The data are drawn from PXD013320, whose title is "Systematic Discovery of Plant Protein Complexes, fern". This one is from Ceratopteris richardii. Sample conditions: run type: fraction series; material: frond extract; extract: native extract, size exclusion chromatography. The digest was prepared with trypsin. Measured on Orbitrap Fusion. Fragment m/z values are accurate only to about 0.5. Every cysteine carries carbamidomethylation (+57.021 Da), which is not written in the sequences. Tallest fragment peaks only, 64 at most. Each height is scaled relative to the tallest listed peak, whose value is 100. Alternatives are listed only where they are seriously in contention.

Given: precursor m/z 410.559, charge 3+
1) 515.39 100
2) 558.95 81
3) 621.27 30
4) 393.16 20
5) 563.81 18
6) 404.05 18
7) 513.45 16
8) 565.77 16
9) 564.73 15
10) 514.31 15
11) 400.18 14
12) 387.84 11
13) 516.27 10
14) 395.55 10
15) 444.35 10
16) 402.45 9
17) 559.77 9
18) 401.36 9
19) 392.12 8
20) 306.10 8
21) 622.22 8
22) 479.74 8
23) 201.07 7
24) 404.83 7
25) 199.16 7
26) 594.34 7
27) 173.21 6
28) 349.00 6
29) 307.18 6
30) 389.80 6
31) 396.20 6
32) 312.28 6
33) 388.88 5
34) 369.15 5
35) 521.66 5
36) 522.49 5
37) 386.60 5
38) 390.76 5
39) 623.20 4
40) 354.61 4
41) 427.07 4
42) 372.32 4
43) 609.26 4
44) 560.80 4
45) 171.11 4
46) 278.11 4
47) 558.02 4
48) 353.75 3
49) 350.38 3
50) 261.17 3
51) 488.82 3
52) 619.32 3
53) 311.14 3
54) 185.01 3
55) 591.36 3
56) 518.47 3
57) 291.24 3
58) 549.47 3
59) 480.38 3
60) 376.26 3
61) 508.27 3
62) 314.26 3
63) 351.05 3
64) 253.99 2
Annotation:
- y2, 312.28
- y6 2+, 387.84
- y7 2+, 444.35
- y9 2+, 515.39
- y10 2+, 558.95
- b2, 201.07
- b6, 619.32
- b8 2+, 402.45
Match: LSAALYALDHR
Estimated probability: 99%
Other possibilities: none found
Modified residues: none | Molecular formula: C55H88N16O16 | Matched intensity: 37% | Backbone bonds with an ion: 7 of 10 | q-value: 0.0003 | From protein: Uncharacterized protein (KP509_03G026300, A0A8T2V4Z3) | Location: 203-213 | Measured neutral mass: 1228.655 Da